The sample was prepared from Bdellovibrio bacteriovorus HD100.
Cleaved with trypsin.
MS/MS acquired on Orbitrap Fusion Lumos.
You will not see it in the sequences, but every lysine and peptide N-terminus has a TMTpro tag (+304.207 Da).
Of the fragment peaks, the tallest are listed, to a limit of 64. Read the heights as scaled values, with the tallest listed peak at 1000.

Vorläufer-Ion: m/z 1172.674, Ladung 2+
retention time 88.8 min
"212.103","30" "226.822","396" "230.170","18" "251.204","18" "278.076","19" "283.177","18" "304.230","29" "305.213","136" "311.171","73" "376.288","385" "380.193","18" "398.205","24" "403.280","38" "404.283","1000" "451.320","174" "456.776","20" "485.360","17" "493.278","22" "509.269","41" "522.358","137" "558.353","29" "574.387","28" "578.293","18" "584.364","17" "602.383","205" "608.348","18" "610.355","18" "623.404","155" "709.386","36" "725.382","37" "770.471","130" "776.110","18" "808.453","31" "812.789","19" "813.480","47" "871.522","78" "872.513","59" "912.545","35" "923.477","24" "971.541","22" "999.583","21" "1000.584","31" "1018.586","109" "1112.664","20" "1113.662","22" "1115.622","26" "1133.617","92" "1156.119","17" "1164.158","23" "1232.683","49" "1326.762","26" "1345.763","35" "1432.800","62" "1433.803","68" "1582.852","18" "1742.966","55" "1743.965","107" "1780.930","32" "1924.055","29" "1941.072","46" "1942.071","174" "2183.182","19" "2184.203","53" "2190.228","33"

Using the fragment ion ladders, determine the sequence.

The precursor's neutral mass is 2343.333 Da, given m/z 1172.674 and charge 2+.

y series | from C-terminus | start H2O + H+ (19.018):
y1 451.320: +432.302 = K(+304.21)
y2 522.358: +71.038 = A
y3 623.404: +101.046 = T
y4 770.471: +147.067 = F
y5 871.522: +101.051 = T
y6 1018.586: +147.064 = F
y7 1133.617: +115.031 = D
y8 1232.683: +99.066 = V
y9 1345.763: +113.080 = L/I
y10 1432.800: +87.037 = S
y? 1742.966: +310.166 = a gap, not read here
y? 1941.072: +198.106 = tentatively P + T, order unknown
Remaining mass between the last y ion and MH+: 403.27 = V with the terminal +304.21

The b series is read from the N-terminus and starts from a proton (1.007):
b1 404.283: +403.276 = V with the terminal +304.21
b3 602.383: +198.100 = tentatively P + T, order unknown
b5 813.480: +211.097 = tentatively N + P, order unknown
b6 912.545: +99.065 = V
b7 999.583: +87.038 = S
b8 1112.664: +113.081 = L/I
b10 1326.762: +214.098 = tentatively D + V, order unknown

That gives V[gap 198.100][gap 211.097]VSLVDFTFTAK; these steps do not settle the rest. I and L are not distinguished.

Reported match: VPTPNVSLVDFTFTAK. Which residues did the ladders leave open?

198.100 = PT (calculated 198.100)
211.097 = PN (calculated 211.096)
Peptide mass: 2343.334 Da (calculated).

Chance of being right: 0.99
Peaks accounted for:
| m/z | ion |
|---|---|
| 212.103 | int. PN |
| 305.213 | tag ion |
| 311.171 | int. PNV |
| 376.288 | a1 |
| 398.205 | int. PNVS |
| 404.283 | b1 |
| 451.320 | y1 |
| 509.269 | int. PTPNV |
| 522.358 | y2 |
| 574.387 | a3 |
| 602.383 | b3 |
| 610.355 | int. PNVSLV |
| 623.404 | y3 |
| 770.471 | y4 |
| 813.480 | b5 |
| 871.522 | y5 |
| 912.545 | b6 |
| 999.583 | b7 |
| 1000.584 | y6-H2O |
| 1018.586 | y6 |
| 1112.664 | b8 |
| 1113.662 | b8 13C |
| 1133.617 | y7 |
| 1164.158 | precursor-NH3(2+) |
| 1232.683 | y8 |
| 1326.762 | b10 |
| 1345.763 | y9 |
| 1432.800 | y10 |
| 1433.803 | y10 13C |
| 1742.966 | y13 |
| 1743.965 | y13 13C |
| 1924.055 | y15-NH3 |
| 1941.072 | y15 |